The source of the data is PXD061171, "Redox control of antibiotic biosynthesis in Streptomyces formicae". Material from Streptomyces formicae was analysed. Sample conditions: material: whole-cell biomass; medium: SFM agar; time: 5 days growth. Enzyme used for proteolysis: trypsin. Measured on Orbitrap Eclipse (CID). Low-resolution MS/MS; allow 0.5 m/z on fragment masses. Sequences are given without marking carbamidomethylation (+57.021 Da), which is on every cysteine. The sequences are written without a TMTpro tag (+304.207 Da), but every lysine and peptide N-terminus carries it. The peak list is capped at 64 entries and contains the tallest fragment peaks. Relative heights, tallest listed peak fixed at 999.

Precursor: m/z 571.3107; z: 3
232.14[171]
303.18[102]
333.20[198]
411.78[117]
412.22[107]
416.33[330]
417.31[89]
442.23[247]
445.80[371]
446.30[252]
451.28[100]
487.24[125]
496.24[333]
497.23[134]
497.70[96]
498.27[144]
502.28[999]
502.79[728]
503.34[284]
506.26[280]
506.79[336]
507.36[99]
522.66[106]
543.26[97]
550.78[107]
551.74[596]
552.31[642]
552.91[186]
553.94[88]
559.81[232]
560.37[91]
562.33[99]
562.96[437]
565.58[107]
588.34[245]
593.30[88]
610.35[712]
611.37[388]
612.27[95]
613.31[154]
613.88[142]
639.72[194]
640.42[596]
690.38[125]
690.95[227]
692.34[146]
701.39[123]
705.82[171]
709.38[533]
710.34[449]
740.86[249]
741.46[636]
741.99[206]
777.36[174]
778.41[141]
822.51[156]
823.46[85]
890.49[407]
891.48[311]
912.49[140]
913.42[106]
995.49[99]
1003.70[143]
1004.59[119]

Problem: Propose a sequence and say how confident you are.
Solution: ELDDLLVNYTGR [very strong, 99%]

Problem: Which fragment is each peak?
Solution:
* 502.28 = b6++
* 610.35 = y5
* 552.31 = b7++
* 709.38 = y6
* 890.49 = b5
* 496.24 = y4
* 740.86 = b10++
* 333.20 = y3
* 639.72 = y11++
* 777.36 = b4
* 232.14 = y2
* 822.51 = y7
* 1003.70 = b6
* 497.23 = y4 iso1
* 690.38 = b9++
* 411.78 = y7++
* 565.58 = precursor-H2O+++
* 593.30 = y5-NH3
* 823.46 = y7 iso1

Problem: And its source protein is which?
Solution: Tryptophan synthase beta chain (trpB, A0A291Q5L2), residues 56 to 67.